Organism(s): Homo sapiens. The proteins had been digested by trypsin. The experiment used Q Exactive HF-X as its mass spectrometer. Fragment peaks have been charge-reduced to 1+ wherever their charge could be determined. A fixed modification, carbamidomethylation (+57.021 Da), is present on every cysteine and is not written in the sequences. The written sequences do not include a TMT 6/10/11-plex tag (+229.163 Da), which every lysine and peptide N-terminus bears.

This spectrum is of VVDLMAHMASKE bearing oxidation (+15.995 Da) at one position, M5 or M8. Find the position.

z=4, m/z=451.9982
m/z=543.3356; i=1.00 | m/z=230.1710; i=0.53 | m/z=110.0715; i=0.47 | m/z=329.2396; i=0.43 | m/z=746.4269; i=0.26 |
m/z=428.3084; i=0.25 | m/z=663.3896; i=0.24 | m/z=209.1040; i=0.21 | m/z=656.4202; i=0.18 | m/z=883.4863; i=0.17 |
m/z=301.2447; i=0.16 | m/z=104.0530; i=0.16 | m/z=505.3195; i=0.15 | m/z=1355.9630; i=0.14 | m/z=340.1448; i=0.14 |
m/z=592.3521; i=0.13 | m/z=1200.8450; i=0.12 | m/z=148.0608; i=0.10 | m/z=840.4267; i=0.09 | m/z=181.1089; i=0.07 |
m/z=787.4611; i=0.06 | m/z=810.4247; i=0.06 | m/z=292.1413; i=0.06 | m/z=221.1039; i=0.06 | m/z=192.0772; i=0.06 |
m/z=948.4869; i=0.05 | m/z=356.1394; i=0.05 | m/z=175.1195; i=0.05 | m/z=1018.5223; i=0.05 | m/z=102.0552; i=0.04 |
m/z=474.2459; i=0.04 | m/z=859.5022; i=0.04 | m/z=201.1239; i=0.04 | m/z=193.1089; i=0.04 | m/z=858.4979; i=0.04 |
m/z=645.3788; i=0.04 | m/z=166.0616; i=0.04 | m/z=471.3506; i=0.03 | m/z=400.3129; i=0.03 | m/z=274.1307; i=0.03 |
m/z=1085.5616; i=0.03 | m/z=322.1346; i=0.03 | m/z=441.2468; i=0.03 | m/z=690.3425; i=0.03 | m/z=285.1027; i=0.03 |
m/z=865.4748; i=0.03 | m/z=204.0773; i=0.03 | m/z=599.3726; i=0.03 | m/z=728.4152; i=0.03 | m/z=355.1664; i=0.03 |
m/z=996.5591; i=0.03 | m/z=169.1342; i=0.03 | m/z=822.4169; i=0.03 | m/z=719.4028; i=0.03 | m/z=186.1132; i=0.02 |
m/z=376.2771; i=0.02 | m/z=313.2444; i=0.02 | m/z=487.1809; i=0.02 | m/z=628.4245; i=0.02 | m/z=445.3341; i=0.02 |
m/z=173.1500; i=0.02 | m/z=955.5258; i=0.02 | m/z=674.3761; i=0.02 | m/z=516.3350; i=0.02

The signal assigned to b5 at 787.4611, y5 at 810.4247 and y7 at 1018.5223 is compatible with M8 and not with M5. So it is M8: VVDLMAHM(ox)ASKE.

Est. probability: 0.99
Peak identities: immonium E = 102.0552, immonium M = 104.0530, immonium H = 110.0715, y1 = 148.0608, int. AH-28 = 181.1089, int. AH = 209.1040, tag ion = 230.1710, int. HM(ox) = 285.1027, a1 = 301.2447, b1 = 329.2396, int. MAH = 340.1448, int. AHM(ox) = 356.1394, a2 = 400.3129, b2 = 428.3084, y6^2+ = 474.2459, int. MAHM(ox) = 487.1809, y2 = 505.3195, int. ASK = 516.3350, b3 = 543.3356, y3 = 592.3521, a4 = 628.4245, y4-18 = 645.3788, b4 = 656.4202, y4 = 663.3896, y5-64 = 746.4269, b5 = 787.4611, y5 = 810.4247, b6 = 858.4979, y6-64 = 883.4863, y7 = 1018.5223, y8-64 = 1085.5616